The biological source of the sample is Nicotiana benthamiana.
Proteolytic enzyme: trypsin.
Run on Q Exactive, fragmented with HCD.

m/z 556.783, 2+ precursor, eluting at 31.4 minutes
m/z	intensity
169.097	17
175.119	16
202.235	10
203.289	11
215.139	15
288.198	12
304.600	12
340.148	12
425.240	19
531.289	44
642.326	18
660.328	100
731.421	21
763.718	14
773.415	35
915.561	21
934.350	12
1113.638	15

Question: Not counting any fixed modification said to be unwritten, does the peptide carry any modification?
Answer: Yes, it is modified: cyclisation to pyroglutamate on the N-terminus.

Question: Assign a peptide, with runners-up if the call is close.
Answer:
1. [Gln->pyro-Glu]-QDIIEENIR (0.99)

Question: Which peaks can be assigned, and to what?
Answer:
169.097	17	unknown
175.119	16	y1
202.235	10	unknown
203.289	11	unknown
215.139	15	unknown
288.198	12	y2
304.600	12	unknown
340.148	12	b3
425.240	19	unknown
531.289	44	y4
642.326	18	y5-H2O
660.328	100	y5
731.421	21	unknown
763.718	14	unknown
773.415	35	y6
915.561	21	unknown
934.350	12	unknown
1113.638	15	unknown